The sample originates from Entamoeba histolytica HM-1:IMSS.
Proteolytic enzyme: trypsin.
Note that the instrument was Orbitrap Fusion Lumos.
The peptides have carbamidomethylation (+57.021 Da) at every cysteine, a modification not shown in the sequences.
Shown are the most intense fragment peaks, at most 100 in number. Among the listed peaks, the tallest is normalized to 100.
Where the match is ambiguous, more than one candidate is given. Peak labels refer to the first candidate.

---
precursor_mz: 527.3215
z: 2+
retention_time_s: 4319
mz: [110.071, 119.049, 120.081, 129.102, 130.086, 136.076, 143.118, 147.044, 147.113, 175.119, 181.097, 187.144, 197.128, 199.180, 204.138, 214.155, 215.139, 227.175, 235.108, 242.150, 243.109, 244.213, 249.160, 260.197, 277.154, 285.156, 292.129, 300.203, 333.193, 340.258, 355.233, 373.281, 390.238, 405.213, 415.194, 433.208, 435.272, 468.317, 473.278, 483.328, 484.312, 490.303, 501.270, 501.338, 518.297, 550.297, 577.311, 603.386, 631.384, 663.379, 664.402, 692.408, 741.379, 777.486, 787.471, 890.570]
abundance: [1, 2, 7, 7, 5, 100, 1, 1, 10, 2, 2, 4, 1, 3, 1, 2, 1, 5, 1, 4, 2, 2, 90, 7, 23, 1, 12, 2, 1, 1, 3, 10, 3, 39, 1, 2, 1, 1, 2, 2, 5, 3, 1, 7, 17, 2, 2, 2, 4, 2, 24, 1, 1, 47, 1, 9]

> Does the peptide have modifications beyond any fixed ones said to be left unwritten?
No reportable modification.

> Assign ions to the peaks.
129.102 is y1-H2O; 130.086 is y1-NH3; 136.076 is Y immonium; 147.113 is y1; 199.180 is int(II-CO); 214.155 is int(QL-CO); 227.175 is int(II); 242.150 is int(QL); 249.160 is a2; 260.197 is y2; 277.154 is b2; 292.129 is int(YQ); 355.233 is int(QLL); 373.281 is y3; 390.238 is b3; 405.213 is int(IYQ); 483.328 is y4-H2O; 484.312 is y4-NH3; 501.338 is y4; 518.297 is int(IIYQ); 664.402 is y5; 777.486 is y6; 890.570 is y7

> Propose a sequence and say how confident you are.
YIIYQLLK
Confidence: 0.99
Next best: nothing close

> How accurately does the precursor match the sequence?
A theoretical m/z of 527.3208 puts the error at +1.4 ppm.

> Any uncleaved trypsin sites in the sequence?
The peptide contains none.